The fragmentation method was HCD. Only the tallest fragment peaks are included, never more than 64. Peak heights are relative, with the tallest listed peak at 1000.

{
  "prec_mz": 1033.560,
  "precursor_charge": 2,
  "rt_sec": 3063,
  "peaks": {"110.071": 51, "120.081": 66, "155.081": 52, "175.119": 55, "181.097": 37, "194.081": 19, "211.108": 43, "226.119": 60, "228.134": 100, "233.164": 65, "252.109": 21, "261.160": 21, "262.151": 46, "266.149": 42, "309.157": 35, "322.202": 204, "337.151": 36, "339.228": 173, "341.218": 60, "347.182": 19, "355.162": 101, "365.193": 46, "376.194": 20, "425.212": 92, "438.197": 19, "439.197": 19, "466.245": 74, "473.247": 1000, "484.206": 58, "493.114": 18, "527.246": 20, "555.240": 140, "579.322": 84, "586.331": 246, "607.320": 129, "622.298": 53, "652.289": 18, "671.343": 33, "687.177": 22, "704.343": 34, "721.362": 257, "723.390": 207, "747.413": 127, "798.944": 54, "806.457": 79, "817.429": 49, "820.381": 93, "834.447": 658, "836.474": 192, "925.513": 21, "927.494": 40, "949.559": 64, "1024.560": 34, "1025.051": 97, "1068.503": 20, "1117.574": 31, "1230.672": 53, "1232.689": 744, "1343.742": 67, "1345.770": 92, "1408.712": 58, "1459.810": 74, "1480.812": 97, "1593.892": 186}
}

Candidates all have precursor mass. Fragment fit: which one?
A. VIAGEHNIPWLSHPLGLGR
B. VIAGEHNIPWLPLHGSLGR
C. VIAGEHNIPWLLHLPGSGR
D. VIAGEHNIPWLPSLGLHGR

C, that is, VIAGEHNIPWLLHLPGSGR. Matched b and y ions stand at 15 for A, 15 for B, 21 for C and 15 for D.

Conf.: high, 90%
Peak assignments: 110.071 [immonium H]; 155.081 [int. PG]; 175.119 [y1]; 228.134 [int. NI]; 252.109 [int. HN]; 341.218 [b4]; 365.193 [int. HNI]; 376.194 [y4]; 473.247 [y5]; 579.322 [a6]; 586.331 [y6]; 607.320 [b6]; 704.343 [b7-NH3]; 721.362 [b7]; 723.390 [y7]; 798.944 [y14++]; 806.457 [a8]; 834.447 [b8]; 836.474 [y8]; 927.494 [y17++]; 949.559 [y9]; 1024.560 [precursor-H2O++]; 1025.051 [precursor-NH3++]; 1117.574 [b10]; 1230.672 [b11]; 1232.689 [y11]; 1343.742 [b12]; 1345.770 [y12]; 1459.810 [y13]; 1480.812 [b13]; 1593.892 [b14]